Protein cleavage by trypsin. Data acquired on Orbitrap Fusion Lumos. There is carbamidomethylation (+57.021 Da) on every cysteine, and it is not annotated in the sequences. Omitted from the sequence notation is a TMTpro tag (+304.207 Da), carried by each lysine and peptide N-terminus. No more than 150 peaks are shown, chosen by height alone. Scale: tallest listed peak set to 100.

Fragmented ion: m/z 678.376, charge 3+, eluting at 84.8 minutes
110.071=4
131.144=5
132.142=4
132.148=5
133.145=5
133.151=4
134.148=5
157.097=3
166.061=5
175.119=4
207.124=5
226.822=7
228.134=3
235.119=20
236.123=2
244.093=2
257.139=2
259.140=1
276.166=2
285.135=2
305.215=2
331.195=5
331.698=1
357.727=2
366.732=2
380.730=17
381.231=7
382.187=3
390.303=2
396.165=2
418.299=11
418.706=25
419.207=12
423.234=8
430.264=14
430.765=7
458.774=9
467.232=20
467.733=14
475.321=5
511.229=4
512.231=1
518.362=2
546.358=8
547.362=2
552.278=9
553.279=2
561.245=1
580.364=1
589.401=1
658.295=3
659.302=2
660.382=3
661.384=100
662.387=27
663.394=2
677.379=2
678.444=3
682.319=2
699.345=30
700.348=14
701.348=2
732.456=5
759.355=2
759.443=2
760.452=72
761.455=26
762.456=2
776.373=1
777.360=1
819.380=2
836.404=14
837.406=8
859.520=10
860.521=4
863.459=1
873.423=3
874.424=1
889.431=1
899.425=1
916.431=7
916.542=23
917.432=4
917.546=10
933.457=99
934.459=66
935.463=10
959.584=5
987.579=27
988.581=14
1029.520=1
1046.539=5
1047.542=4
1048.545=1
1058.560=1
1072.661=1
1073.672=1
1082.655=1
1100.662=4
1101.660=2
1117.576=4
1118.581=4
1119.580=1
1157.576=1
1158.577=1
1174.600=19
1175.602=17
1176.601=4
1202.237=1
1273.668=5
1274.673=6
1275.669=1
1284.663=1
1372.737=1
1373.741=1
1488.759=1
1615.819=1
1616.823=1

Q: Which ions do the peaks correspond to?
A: 175.119 = y1+, 276.166 = y2+, 423.234 = y3+, 552.278 = y4+, 699.345 = y5+, 836.404 = y6+, 418.706 = y6++, 933.457 = y7+, 467.232 = y7++, 1046.539 = y8+, 1117.576 = y9+, 1174.600 = y10+, 1273.668 = y11+, 1372.737 = y12+, 1615.819 = y15+, 418.299 = b1+, 475.321 = b2+, 546.358 = b3+, 661.384 = b4+, 760.452 = b5+, 859.520 = b6+, 916.542 = b7+, 987.579 = b8+, 1100.662 = b9+, 259.140 = y2-NH3+, 682.319 = y5-NH3+, 819.380 = y6-NH3+, 916.431 = y7-NH3+, 1029.520 = y8-NH3+, 1157.576 = y10-NH3+, 1082.655 = b9-H2O+, 390.303 = a1+, 518.362 = a3+, 732.456 = a5+, 959.584 = a8+, 1072.661 = a9+, 157.097 = internal VG, 207.124 = internal PH-CO, 228.134 = internal VGA, 235.119 = internal PH, 244.093 = internal GAD, 257.139 = internal HF-CO, 285.135 = internal HF, 382.187 = internal PHF, 511.229 = internal PHFE, 561.245 = internal HFEF, 658.295 = internal PHFEF, 110.071 = immonium H, 305.215 = whole tag, 131.144 = reporter, 132.142 = reporter, 132.148 = reporter, 133.145 = reporter, 133.151 = reporter, 134.148 = reporter, 236.123 = internal PH iso1, 419.207 = y6++ iso1, 467.733 = y7++ iso1, 512.231 = internal PHFE iso1, 547.362 = b3+ iso1, 553.279 = y4+ iso1, 659.302 = internal PHFEF iso1, 662.387 = b4+ iso1, 663.394 = b4+ iso2, 700.348 = y5+ iso1, 701.348 = y5+ iso2, 761.455 = b5+ iso1, 762.456 = b5+ iso2, 837.406 = y6+ iso1, 860.521 = b6+ iso1, 917.432 = y7-NH3+ iso1, 917.546 = b7+ iso1, 934.459 = y7+ iso1, 935.463 = y7+ iso2, 988.581 = b8+ iso1, 1047.542 = y8+ iso1, 1048.545 = y8+ iso2, 1073.672 = a9+ iso1, 1101.660 = b9+ iso1, 1118.581 = y9+ iso1, 1119.580 = y9+ iso2, 1158.577 = y10-NH3+ iso1, 1175.602 = y10+ iso1, 1176.601 = y10+ iso2, 1274.673 = y11+ iso1, 1275.669 = y11+ iso2, 1373.741 = y12+ iso1, 1616.823 = y15+ iso1

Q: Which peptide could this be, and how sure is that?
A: LGADVVGAIPHFEFTR
Est. probability: 99%

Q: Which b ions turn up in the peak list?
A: b1, b2, b3, b4, b5, b6, b7, b8 and b9.